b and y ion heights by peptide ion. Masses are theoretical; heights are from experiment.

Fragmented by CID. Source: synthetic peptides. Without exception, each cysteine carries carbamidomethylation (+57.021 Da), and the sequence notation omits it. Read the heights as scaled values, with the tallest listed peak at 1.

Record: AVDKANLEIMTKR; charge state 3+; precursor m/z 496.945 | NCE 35
171.113,0.05(b2)  175.119,0.08(y1)  243.140,0.01(b5(2+))  268.155,0.06(y4(2+))  286.140,0.02(b3)
303.214,0.04(y2)  324.697,0.31(y5(2+))  389.218,0.07(y6(2+))  404.262,0.23(y3)  414.235,0.01(b4)
421.224,0.09(b8(2+))  445.760,0.06(y7(2+))  477.766,0.16(b9(2+))  485.272,0.22(b5)  502.781,0.02(y8(2+))
535.302,0.43(y4)  538.300,0.19(y9(2+))  543.287,0.04(b10(2+))  593.810,0.04(b11(2+))  599.315,0.13(b6)
602.348,0.24(y10(2+))  648.386,0.31(y5)  657.858,0.03(b12(2+))  659.861,1.00(y11(2+))  709.395,0.06(y12(2+))
712.399,0.11(b7)  777.429,0.05(y6)  841.441,0.20(b8)  954.525,0.05(b9)  1004.556,0.01(y8)

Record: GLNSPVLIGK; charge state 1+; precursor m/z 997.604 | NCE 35
317.218,0.03(y3)  372.188,0.04(b4)  430.302,0.27(y4)  568.309,0.07(b6)  626.424,0.51(y6)
681.393,0.47(b7)  713.456,0.23(y7)  794.477,1.00(b8)  827.499,0.17(y8)  851.499,0.16(b9)
940.583,0.01(y9)

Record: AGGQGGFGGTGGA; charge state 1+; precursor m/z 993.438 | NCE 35
362.167,0.06(y5)  419.188,0.12(y6)  428.189,0.03(b6)  566.257,0.68(y7)  575.257,0.59(b7)
623.278,0.71(y8)  632.279,0.15(b8)  680.300,0.59(y9)  689.300,0.21(b9)  790.348,0.65(b10)
847.369,0.44(b11)  865.380,1.00(y11)  904.391,0.88(b12)  922.401,0.47(y12)

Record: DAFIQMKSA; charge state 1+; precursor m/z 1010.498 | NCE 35
305.182,0.02(y3)  334.140,0.14(b3)  436.222,0.07(y4)  447.224,0.15(b4)  564.281,0.08(y5)
575.282,0.18(b5)  677.365,0.07(y6)  706.323,0.64(b6)  824.433,0.08(y7)  834.418,0.10(b7)
895.471,0.23(y8)  921.450,1.00(b8)

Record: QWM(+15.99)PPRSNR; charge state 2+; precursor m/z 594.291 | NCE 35
315.145,0.50(b2)  363.704,0.75(y6(2+))  376.194,0.50(y3)  437.222,0.50(y7(2+))  462.181,0.25(b3)
507.235,0.50(b8(2+))  530.261,0.75(y8(2+))  532.295,0.50(y4)  559.233,0.25(b4)  726.401,1.00(y6)
1013.462,0.75(b8)

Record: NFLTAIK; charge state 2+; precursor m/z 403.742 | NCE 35
147.113,0.04(y1)  216.644,0.03(y4(2+))  260.197,0.02(y2)  262.119,0.37(b2)  331.234,0.04(y3)
346.721,0.06(y6(2+))  375.203,0.14(b3)  432.282,0.16(y4)  476.250,0.01(b4)  545.366,1.00(y5)
547.287,0.01(b5)  660.372,0.03(b6)  692.434,0.04(y6)